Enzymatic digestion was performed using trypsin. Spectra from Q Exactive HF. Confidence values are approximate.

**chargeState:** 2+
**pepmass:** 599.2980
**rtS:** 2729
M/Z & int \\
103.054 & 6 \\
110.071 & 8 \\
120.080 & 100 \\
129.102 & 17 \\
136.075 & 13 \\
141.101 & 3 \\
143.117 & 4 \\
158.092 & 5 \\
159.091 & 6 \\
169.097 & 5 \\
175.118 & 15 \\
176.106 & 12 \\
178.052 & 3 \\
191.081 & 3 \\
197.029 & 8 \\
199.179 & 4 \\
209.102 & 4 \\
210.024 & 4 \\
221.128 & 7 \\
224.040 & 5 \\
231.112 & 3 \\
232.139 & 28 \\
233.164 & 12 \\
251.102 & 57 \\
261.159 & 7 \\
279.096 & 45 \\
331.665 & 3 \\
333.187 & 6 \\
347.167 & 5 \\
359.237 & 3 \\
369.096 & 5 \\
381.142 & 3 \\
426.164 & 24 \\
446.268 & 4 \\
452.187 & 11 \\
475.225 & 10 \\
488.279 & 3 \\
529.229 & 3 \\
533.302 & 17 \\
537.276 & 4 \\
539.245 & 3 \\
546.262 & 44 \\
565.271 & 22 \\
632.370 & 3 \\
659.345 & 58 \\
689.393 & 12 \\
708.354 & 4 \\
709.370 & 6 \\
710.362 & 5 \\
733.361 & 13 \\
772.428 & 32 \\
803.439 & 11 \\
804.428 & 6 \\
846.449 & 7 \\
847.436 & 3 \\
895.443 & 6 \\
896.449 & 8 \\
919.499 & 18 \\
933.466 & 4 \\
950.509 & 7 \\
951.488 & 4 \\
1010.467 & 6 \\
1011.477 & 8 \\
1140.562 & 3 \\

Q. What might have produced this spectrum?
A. DYFLLAQDGR (confidence 0.99)

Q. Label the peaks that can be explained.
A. 120.080 is imm. F, 659.345 is y6+, 251.102 is a2+, 279.096 is b2+, 546.262 is y5+, 772.428 is y7+, 232.139 is y2+, 426.164 is b3+, 919.499 is y8+, 175.118 is y1+, 136.075 is imm. Y, 233.164 is FL-CO internal, 475.225 is y4+, 261.159 is FL internal, 158.092 is y1-NH3+, 347.167 is y3+, 539.245 is b4+, 529.229 is y5-NH3+